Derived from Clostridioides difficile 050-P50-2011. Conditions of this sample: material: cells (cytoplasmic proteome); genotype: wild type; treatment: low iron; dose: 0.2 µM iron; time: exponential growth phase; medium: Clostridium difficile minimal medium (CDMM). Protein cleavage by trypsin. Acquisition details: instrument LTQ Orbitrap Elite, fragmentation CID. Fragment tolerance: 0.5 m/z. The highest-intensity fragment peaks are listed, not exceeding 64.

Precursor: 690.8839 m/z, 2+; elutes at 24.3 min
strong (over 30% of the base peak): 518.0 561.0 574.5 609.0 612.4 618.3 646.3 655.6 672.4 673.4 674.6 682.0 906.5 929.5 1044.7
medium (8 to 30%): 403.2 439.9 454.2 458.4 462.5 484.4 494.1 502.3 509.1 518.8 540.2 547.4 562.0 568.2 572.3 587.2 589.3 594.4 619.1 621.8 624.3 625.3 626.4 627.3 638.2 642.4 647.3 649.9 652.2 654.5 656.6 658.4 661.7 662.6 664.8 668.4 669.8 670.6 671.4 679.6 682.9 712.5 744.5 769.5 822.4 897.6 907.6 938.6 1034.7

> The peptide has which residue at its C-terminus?
It is lysine (K).

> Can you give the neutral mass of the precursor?
The value is 1379.753 Da, the product of (m/z − 1.00728) and 2.

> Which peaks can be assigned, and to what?
y5+ 612.4
y8+ 897.6
b4+ 484.4
b7+ 769.5
b8+ 906.5
b9+ 1034.7
b9++ 518.0
b10++ 574.5
y5-H2O+ 594.4
precursor-H2O++ 682.0
b8+ 13C 907.6

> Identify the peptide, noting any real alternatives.
VLRDGEVHQISK
Assignment confidence: highly likely, 95%

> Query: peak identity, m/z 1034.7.
The peak at m/z 1034.7 is the ion b9+, which here means the first 9 residues (VLRDGEVHQ), charge 1+.

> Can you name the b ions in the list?
b4, b7, b8, b9 and b10.

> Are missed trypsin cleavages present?
The number of missed sites is 1: after R3.